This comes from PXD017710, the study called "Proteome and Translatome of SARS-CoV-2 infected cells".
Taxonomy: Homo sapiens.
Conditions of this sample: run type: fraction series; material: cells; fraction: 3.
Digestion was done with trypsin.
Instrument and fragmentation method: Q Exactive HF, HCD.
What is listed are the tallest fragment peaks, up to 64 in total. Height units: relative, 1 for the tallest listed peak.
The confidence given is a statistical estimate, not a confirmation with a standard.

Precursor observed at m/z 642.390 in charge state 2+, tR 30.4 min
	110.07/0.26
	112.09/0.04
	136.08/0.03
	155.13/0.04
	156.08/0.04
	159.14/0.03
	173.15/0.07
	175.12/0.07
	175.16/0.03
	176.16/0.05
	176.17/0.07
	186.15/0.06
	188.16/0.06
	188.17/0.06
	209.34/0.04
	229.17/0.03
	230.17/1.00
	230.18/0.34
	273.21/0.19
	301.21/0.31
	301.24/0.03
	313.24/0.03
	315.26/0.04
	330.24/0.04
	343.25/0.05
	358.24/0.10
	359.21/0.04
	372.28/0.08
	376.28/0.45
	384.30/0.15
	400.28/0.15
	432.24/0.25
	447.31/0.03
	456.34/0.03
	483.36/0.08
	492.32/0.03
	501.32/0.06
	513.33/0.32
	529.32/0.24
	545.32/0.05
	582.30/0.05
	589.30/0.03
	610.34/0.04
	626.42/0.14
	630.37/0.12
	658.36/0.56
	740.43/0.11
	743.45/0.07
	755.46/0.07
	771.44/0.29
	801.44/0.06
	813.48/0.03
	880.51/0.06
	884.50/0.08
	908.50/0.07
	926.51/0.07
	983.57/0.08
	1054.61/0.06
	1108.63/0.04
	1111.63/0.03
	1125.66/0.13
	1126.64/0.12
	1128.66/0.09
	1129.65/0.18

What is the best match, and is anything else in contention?
(+229.16)-AVEELHK(+229.16), 99%

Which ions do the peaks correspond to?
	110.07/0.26 immonium H
	112.09/0.04 ?
	136.08/0.03 ?
	155.13/0.04 ?
	156.08/0.04 ?
	159.14/0.03 ?
	173.15/0.07 ?
	175.12/0.07 ?
	175.16/0.03 ?
	176.16/0.05 ?
	176.17/0.07 ?
	186.15/0.06 ?
	188.16/0.06 ?
	188.17/0.06 ?
	209.34/0.04 ?
	229.17/0.03 ?
	230.17/1.00 tag ion
	230.18/0.34 ?
	273.21/0.19 a1
	301.21/0.31 b1
	301.24/0.03 ?
	313.24/0.03 ?
	315.26/0.04 ?
	330.24/0.04 ?
	343.25/0.05 ?
	358.24/0.10 ?
	359.21/0.04 ?
	372.28/0.08 a2
	376.28/0.45 y1
	384.30/0.15 ?
	400.28/0.15 b2
	432.24/0.25 ?
	447.31/0.03 ?
	456.34/0.03 ?
	483.36/0.08 ?
	492.32/0.03 ?
	501.32/0.06 a3
	513.33/0.32 y2
	529.32/0.24 b3
	545.32/0.05 ?
	582.30/0.05 ?
	589.30/0.03 ?
	610.34/0.04 ?
	626.42/0.14 y3
	630.37/0.12 a4
	658.36/0.56 b4
	740.43/0.11 ?
	743.45/0.07 a5
	755.46/0.07 y4
	771.44/0.29 b5
	801.44/0.06 ?
	813.48/0.03 ?
	880.51/0.06 a6
	884.50/0.08 y5
	908.50/0.07 b6
	926.51/0.07 ?
	983.57/0.08 y6
	1054.61/0.06 ?
	1108.63/0.04 ?
	1111.63/0.03 ?
	1125.66/0.13 ?
	1126.64/0.12 ?
	1128.66/0.09 ?
	1129.65/0.18 ?

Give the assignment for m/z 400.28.
m/z 400.28 is b2: the first 2 residues (AV), charge 1+.

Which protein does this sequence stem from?
Nucleoprotein TPR (TPR, P12270), residues 306 to 312.

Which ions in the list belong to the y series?
y1, y2, y3, y4, y5 and y6.